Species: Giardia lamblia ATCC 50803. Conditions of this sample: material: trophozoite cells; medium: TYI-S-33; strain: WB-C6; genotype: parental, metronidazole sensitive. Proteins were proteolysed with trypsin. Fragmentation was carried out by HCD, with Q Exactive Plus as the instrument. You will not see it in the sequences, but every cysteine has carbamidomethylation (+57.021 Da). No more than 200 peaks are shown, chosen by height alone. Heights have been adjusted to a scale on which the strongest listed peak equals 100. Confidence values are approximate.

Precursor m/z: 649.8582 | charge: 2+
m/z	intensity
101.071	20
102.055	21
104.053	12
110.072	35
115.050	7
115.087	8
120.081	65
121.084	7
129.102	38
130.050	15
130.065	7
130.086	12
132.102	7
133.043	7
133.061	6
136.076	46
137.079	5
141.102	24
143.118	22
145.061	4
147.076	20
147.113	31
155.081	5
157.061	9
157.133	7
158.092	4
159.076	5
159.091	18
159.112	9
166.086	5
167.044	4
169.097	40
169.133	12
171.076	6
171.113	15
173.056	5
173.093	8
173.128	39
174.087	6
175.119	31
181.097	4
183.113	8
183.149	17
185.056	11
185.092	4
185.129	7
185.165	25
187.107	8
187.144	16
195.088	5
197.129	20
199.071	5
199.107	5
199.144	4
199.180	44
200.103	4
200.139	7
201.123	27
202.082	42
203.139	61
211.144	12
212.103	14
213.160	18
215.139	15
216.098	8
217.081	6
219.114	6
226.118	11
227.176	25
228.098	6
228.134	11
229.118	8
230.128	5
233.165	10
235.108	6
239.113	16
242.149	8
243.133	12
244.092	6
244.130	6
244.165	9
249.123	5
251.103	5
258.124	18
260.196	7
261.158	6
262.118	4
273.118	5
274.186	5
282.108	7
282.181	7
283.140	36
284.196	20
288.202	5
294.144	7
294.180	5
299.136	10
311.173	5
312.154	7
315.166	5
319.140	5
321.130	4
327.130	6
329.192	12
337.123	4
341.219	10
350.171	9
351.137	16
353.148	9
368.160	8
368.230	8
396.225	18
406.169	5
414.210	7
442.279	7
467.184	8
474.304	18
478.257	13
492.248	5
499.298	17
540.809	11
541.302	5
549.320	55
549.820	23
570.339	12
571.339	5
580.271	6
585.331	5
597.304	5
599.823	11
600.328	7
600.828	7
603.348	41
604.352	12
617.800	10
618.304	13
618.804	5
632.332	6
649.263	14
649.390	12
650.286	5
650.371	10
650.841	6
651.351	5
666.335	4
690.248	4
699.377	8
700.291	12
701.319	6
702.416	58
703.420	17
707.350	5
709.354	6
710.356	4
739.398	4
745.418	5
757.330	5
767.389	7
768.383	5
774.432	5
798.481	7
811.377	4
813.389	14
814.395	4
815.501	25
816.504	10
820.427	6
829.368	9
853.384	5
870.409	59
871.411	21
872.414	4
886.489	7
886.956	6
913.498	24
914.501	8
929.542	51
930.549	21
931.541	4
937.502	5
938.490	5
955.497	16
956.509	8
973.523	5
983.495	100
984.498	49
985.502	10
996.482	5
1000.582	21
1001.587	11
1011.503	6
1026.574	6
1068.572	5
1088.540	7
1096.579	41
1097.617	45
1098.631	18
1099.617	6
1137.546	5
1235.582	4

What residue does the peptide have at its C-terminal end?
R, that is, arginine.

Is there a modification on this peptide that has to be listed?
None.

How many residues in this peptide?
Its length is 12 residues.

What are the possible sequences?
{"SNPANLVESIVR": "near certain, 99%"}

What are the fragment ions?
102.055: imm E; 158.092: y(1)-NH3; 174.087: a(2); 175.119: y(1); 185.056: b(2)-NH3; 202.082: b(2); 274.186: y(2); 282.108: b(3)-NH3; 283.140: int NPA; 299.136: b(3); 353.148: b(4)-NH3; 396.225: int PANL; 474.304: y(4); 540.809: y(10)-NH3++; 549.320: y(10)++; 549.820: y(10)++ 13C; 580.271: b(6)-NH3; 585.331: y(5)-H2O; 597.304: b(6); 603.348: y(5); 604.352: y(5) 13C; 702.416: y(6); 703.420: y(6) 13C; 798.481: y(7)-NH3; 815.501: y(7); 816.504: y(7) 13C; 929.542: y(8); 930.549: y(8) 13C; 1000.582: y(9); 1001.587: y(9) 13C

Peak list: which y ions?
y1, y2, y4, y5, y6, y7, y8, y9 and y10.

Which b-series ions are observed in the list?
b2, b3 and b6.

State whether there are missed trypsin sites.
No site was missed.

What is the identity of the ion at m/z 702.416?
The peak at m/z 702.416 belongs to y(6), i.e. the last 6 residues (VESIVR), charge 1+.